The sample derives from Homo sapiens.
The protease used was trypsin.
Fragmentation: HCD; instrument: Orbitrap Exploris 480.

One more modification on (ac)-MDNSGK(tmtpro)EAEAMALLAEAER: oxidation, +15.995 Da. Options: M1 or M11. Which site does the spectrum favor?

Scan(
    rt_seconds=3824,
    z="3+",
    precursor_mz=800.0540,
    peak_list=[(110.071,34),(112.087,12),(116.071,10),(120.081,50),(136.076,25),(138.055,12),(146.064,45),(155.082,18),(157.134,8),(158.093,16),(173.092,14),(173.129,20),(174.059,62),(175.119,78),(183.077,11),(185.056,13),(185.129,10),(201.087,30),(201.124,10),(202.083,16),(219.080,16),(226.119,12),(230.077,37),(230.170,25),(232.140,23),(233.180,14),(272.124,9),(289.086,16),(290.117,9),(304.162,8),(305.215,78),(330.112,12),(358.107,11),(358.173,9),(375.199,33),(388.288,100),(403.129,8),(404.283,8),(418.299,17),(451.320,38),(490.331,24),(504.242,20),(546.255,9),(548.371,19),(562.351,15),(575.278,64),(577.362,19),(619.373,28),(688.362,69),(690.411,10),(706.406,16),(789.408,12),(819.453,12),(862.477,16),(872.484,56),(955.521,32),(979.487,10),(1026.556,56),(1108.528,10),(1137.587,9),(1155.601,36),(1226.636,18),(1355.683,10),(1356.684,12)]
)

Evidence: b1 at 174.059, b2 at 289.086 and b6 at 979.487. Fits M11. Does not fit M1. The site is M11, that is, (ac)-MDNSGK(tmtpro)EAEAM(ox)ALLAEAER.

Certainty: firm
Matched peaks:
ion	m/z
immonium R-NH3	112.09
a1	146.06
y1-NH3	158.09
b1	174.06
y1	175.12
internal AEA	272.12
b2	289.09
internal AM(ox)A	290.12
y2	304.16
intact tag	305.22
y3-NH3	358.17
y3	375.20
b3	403.13
y4	504.24
b7-NH3++	546.26
y5	575.28
internal SGK(tmtpro)	577.36
internal GK(tmtpro)E	619.37
y6	688.36
internal GK(tmtpro)EA	690.41
internal SGK(tmtpro)E	706.41
y8	872.48
y9-CH4SO	955.52
b6	979.49
y10-CH4SO	1026.56
b7	1108.53
y11-CH4SO	1155.60
y12-CH4SO	1226.64
y13-CH4SO	1355.68
y13-CH4SO isotope	1356.68